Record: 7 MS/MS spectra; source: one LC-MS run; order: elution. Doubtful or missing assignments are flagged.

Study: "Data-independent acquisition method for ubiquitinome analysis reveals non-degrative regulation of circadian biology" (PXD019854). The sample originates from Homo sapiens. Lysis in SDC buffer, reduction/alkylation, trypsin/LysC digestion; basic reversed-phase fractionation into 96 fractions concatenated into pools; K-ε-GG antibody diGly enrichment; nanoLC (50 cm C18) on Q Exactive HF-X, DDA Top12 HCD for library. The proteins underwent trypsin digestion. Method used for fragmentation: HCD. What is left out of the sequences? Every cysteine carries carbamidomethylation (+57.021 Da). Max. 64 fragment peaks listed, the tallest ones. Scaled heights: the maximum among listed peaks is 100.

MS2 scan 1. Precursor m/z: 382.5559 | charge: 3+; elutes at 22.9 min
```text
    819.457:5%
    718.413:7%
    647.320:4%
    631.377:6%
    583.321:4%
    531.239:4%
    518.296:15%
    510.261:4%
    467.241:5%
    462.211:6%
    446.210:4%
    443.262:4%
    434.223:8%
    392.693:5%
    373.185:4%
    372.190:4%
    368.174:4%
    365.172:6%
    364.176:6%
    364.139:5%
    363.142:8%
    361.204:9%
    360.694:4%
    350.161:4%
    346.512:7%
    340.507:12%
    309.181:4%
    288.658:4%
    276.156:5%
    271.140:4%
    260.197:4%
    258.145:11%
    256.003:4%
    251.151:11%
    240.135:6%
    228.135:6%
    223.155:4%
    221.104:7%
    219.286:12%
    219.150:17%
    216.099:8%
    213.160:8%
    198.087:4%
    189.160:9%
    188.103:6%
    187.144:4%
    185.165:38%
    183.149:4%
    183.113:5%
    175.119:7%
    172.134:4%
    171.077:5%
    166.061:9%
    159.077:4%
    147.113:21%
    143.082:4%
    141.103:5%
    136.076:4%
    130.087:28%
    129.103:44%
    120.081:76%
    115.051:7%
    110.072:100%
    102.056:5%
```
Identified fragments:
147.113,y1 +K
276.156,y2 +E
518.296,y3 +K[GG]
631.377,y4 +L
718.413,y5 +S
819.457,y6 +T
213.160,b2 +VL
129.103,y1-H2O
130.087,y1-NH3
258.145,y2-H2O
185.165,a2
443.262,int. SLK[GG]
102.056,imm. E
Possible sequences:
* VLNTSLK[GG]EK [firm, 98%]
Share of listed intensity explained: 30%
Bonds covered: 7 of 8
From protein: Gamma-interferon-inducible protein 16 (IFI16, Q16666)
Residues: 244-252

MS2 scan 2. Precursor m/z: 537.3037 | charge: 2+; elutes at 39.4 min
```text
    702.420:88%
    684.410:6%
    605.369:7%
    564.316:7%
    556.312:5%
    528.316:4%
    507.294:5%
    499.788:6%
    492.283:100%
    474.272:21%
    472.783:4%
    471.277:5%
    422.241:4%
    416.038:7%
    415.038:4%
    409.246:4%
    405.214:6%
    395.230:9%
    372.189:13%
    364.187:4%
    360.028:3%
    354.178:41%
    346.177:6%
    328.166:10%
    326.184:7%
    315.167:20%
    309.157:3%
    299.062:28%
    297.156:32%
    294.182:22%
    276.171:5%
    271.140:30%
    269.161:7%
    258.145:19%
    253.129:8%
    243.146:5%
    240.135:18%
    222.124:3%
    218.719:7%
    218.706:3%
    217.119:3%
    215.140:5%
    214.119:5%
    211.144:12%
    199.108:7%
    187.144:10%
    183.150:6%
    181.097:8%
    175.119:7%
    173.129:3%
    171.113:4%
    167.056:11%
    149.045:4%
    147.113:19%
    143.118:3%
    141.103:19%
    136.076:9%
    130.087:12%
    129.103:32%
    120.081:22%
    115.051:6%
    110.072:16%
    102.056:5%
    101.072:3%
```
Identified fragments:
147.113,y1 +K
294.182,y2 +F
395.230,y3 +T
492.283,y4 +P
605.369,y5 +L
702.420,y6 +P
472.783,y7++ +K[GG]
372.189,b2 +EK[GG]
129.103,y1-H2O
130.087,y1-NH3
276.171,y2-H2O
474.272,y4-H2O
684.410,y6-H2O
354.178,b2-H2O
564.316,b4-H2O
102.056,a1
171.113,int. PT-CO
181.097,int. PT-H2O
183.150,int. PL-CO
199.108,int. PT
211.144,int. PL
328.166,int. PTF-H2O
346.177,int. PTF
409.246,int. PLPT
556.312,int. PLPTF
120.081,imm. F
Possible sequences:
* EK[GG]PLPTFK [firm, 99%]
Share of listed intensity explained: 58%
Bonds covered: 7 of 7

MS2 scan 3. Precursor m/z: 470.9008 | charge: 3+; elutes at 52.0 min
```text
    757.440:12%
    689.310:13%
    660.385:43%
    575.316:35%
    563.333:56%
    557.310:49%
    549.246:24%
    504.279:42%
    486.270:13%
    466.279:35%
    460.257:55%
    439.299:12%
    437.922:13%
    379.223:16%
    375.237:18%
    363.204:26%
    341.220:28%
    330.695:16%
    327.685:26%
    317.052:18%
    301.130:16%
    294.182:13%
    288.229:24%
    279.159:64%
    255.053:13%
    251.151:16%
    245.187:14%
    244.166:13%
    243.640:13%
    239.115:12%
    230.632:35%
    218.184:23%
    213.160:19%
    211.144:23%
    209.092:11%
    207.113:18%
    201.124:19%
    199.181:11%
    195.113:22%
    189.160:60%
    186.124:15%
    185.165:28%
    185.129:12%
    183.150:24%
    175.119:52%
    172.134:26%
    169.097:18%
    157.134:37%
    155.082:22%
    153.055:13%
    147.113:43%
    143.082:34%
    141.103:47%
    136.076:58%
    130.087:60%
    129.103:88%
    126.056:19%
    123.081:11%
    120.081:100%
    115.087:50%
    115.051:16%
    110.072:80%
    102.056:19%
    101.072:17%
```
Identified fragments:
175.119,y1 +R
375.237,y3 +VT
504.279,y4 +E
575.316,y5 +A
301.130,b2 +YH
689.310,b5 +LM[Oxidation]Q
486.270,y4-H2O
243.640,y4-H2O++
557.310,y5-H2O
279.159,y5-H2O++
101.072,imm. Q
102.056,imm. E
110.072,imm. H
120.081,imm. F
136.076,imm. Y
Possible sequences:
* YHLM[Oxidation]QFAEVTR [fair, 80%]
* none of these [speculative, 20%]
Probably mixed in: APPPPPPPPPPPPR, 3+, precursor 470.94. Ions: b2 169.097, b4 363.204, b5 460.257, y4 466.279, y5 563.333, y6 660.385, y7 757.440

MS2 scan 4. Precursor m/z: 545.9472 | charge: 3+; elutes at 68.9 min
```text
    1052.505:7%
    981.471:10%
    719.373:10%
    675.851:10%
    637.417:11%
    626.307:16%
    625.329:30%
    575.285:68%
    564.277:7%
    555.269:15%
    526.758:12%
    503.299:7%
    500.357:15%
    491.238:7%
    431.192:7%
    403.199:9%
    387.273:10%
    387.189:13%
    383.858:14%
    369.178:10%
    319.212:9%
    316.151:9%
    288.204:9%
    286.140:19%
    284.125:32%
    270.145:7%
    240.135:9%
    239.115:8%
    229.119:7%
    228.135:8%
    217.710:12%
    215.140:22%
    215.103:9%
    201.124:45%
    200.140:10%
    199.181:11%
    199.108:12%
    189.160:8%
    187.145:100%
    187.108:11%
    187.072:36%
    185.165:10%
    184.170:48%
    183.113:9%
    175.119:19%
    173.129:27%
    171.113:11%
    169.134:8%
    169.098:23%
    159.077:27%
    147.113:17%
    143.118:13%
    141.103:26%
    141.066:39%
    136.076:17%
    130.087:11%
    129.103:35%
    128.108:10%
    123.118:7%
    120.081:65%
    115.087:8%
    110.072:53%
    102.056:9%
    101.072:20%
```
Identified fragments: none
Possible sequences: no reliable match

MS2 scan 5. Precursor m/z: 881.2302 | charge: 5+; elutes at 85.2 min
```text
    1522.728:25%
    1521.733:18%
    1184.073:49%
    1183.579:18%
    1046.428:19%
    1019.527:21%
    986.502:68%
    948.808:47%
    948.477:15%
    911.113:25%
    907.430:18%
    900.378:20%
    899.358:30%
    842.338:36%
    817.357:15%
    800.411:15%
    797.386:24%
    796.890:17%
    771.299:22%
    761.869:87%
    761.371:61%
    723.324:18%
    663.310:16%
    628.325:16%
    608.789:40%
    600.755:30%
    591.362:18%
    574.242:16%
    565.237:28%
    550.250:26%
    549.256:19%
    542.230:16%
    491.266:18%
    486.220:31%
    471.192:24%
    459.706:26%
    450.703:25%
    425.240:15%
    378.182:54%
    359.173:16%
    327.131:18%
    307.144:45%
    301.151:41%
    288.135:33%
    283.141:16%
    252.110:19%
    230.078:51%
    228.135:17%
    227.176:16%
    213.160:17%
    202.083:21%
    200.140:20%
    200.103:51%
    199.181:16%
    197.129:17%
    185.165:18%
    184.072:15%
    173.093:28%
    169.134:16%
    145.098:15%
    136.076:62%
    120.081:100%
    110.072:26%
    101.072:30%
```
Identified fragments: none
Possible sequences: unknown

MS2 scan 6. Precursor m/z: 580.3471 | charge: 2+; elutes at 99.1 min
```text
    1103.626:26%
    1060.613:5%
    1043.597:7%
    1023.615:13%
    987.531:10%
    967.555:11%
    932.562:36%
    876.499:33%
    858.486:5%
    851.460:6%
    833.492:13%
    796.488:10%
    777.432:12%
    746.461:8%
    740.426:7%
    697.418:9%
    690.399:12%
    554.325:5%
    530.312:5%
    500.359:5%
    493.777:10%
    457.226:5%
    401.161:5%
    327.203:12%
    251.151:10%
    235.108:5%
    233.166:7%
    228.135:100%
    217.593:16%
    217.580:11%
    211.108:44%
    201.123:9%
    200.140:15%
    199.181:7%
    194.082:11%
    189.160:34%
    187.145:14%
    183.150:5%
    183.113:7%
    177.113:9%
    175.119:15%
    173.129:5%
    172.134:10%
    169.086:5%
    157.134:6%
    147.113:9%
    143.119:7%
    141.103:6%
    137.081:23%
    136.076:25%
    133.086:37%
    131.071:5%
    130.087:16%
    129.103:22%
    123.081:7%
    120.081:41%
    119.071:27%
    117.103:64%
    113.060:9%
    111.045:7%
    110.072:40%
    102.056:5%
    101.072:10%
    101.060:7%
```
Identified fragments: none
Possible sequences: no peptide assigned

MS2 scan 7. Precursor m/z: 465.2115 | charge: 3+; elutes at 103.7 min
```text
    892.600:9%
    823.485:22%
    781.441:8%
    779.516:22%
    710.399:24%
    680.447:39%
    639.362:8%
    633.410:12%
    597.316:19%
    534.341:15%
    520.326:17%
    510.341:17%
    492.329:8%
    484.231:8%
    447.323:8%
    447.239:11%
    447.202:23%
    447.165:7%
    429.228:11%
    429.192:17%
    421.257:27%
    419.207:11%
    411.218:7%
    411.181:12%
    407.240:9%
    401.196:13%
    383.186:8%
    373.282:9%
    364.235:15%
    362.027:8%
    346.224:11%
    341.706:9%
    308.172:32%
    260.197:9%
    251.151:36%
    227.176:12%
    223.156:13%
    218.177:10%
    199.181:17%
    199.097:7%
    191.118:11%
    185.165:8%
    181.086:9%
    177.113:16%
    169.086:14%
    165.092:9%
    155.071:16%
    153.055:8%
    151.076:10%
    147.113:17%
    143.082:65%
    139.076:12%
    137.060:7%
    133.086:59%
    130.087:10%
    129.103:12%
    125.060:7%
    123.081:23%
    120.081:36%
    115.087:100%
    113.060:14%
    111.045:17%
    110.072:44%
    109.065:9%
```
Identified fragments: none
Possible sequences: unidentified